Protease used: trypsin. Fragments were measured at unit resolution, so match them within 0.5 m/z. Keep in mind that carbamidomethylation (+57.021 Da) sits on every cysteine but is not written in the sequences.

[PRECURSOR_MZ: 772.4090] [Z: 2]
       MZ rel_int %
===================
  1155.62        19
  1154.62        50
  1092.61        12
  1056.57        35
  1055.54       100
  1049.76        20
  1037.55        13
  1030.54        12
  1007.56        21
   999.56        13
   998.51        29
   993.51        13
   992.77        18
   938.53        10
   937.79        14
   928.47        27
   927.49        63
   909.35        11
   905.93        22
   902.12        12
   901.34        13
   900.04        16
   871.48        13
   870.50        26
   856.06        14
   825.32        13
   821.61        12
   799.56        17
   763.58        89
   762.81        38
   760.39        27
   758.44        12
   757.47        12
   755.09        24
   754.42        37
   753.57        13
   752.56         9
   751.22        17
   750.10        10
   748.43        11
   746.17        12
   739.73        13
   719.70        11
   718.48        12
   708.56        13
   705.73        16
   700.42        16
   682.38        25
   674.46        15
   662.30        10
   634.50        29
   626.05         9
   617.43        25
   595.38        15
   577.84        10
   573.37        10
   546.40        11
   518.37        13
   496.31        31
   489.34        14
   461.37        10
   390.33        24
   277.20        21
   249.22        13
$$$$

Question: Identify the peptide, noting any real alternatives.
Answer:
- YLIVGAGTSSVSAYR (almost certain)

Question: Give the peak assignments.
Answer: 496.31 = y4+ | 595.38 = y5+ +V | 682.38 = y6+ +S | 870.50 = y8+ +TS | 927.49 = y9+ +G | 998.51 = y10+ +A | 1055.54 = y11+ +G | 1154.62 = y12+ +V | 577.84 = y12++ | 634.50 = y13++ +I | 277.20 = b2+ +YL | 390.33 = b3+ +I | 489.34 = b4+ +V | 546.40 = b5+ +G | 617.43 = b6+ +A | 674.46 = b7+ +G | 1037.55 = y11-H2O+ | 757.47 = b8-H2O+ | 1030.54 = b11-H2O+ | 249.22 = a2+ | 461.37 = a4+ | 518.37 = a5+ | 763.58 = p-H2O++ | 871.48 = y8+ iso1 | 928.47 = y9+ iso1 | 999.56 = y10+ iso1 | 1056.57 = y11+ iso1 | 1155.62 = y12+ iso1

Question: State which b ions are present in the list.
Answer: b2, b3, b4, b5, b6 and b7.

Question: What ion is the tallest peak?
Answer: The annotation at m/z 1055.54 is y11+, which stands for the last 11 residues (GAGTSSVSAYR), charge 1+.